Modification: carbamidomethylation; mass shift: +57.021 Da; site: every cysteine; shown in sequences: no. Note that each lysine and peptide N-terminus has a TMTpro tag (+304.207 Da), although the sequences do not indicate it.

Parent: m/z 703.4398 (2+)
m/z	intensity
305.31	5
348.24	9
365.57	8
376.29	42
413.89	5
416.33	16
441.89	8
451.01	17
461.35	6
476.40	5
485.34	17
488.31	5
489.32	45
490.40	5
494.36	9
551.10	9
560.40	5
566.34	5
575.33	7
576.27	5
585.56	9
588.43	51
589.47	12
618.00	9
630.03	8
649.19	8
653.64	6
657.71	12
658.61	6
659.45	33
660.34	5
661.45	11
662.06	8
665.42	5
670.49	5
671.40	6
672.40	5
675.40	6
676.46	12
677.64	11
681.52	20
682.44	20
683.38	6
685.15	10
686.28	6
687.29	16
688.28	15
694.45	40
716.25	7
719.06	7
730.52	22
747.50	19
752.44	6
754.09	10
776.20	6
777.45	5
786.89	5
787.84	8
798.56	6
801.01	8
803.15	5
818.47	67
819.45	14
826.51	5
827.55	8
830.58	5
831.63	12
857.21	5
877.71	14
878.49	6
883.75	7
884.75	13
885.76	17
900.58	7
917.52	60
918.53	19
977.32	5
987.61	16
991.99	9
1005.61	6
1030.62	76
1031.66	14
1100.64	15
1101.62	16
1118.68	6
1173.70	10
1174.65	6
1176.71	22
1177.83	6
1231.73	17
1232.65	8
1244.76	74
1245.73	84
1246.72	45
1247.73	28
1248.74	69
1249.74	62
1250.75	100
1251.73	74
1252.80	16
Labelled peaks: 488.31 y4; 575.33 y5 +S; 676.46 y6 +T; 747.50 y7 +A; 818.47 y8 +A; 917.52 y9 +V; 1030.62 y10 +L; 376.29 b1 +A; 489.32 b2 +L; 588.43 b3 +V; 659.45 b4 +A; 730.52 b5 +A; 831.63 b6 +T; 1005.61 b8 +SS; 1118.68 b9 +L; 1231.73 b10 +L; 987.61 b8-H2O; 1100.64 b9-H2O; 348.24 a1; 461.35 a2; 560.40 a3; 694.45 precursor-H2O 2+; 490.40 b2 iso1; 589.47 b3 iso1; 660.34 b4 iso1; 819.45 y8 iso1; 1031.66 y10 iso1; 1232.65 b10 iso1
Rank 1: ALVAATSSLLR 99%
Modified residues: only the fixed ones
Elemental formula: C56[13C]7H113N15[15N]2O18
Share of listed intensity explained: 36%
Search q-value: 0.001
Protein match: RPE-retinal G protein-coupled receptor (RGR, P47804)
Protein positions: 69-79
Protein's organism: Homo sapiens

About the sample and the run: Sample species: Homo sapiens. Conditions of this sample: material: retina (macular punch inferior to fovea); mixed in multiplex: post-mortem interval 12 h and 18 h, 7 donors; fraction: high pH fraction 34% acetonitrile. Protein digestion was performed with trypsin. Acquired on Orbitrap Eclipse with CID. MS2 resolution: low (0.5 m/z tolerance).